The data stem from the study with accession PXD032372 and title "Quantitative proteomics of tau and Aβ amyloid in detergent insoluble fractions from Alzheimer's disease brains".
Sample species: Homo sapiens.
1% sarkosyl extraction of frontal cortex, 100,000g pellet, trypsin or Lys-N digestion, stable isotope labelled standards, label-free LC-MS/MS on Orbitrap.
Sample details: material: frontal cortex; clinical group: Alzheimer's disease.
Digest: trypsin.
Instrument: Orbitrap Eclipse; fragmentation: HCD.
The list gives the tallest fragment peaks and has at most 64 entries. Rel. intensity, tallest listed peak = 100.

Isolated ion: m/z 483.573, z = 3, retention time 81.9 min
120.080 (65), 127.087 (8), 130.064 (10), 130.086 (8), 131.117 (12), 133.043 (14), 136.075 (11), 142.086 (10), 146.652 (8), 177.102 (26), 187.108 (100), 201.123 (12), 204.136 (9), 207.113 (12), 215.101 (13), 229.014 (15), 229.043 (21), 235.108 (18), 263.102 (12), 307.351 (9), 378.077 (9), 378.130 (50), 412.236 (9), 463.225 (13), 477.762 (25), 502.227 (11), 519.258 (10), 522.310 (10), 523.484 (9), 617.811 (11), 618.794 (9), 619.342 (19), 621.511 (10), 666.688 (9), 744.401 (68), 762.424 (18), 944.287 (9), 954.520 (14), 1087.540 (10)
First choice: DVFDDIPKWEGK
Assignment confidence: 90%
Theoretical neutral mass: 1447.6983 Da
Matched intensity: 61%
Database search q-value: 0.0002
Protein match: Microtubule-associated protein 2 (MAP2, P11137)
Species: Homo sapiens
Observed mass: 1447.697 Da
Order not shown by the fragments: D1-V2, D4-I6, P7-K8, W9-E10, G11-K12
Assignments: 187.108: a2; 744.401: y6; 120.080: immonium F; 378.130: int FDD; 477.762: y8-18(2+); 235.108: int FD-28; 954.520: y8-18; 215.101: b2; 263.102: int FD; 502.227: y4-17; 617.811: y10(2+); 1087.540: y9; 519.258: y4; 412.236: int PKW; 204.136: y2; 130.086: y1-17